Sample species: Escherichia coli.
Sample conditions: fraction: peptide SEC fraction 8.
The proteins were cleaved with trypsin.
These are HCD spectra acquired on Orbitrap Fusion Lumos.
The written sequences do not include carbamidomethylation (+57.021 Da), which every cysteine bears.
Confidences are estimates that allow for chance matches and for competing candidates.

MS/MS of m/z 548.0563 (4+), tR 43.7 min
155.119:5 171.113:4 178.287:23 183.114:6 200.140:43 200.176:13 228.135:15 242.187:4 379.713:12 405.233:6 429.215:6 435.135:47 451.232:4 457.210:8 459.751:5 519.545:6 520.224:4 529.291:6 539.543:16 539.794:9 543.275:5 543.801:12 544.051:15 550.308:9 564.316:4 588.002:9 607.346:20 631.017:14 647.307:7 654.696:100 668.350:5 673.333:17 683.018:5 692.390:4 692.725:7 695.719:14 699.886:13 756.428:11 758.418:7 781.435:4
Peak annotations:
| m/z | ion |
|---|---|
| 668.350 | y6 |
| 781.435 | y7 +L |
| 459.751 | y8++ +H |
| 607.346 | y11++ +PVV |
| 405.233 | y11+++ |
| 699.886 | y13++ +GQ |
| 756.428 | y14++ +I |
| 550.308 | y15+++ +H |
| 588.002 | y16+++ +L |
| 631.017 | y17+++ +E |
| 654.696 | y18+++ +A |
| 692.390 | y19+++ +L |
| 519.545 | y19++++ |
| 228.135 | b2 +NL |
| 200.140 | a2 |
| 543.801 | parent-NH3++++ |
| 171.113 | internal IG |
| 451.232 | internal AELH |
| 544.051 | parent-NH3++++ 13C |
| 692.725 | y19+++ 13C |
Candidate: NLAELHIGQPVVHLE(me)HGVGR [leaning]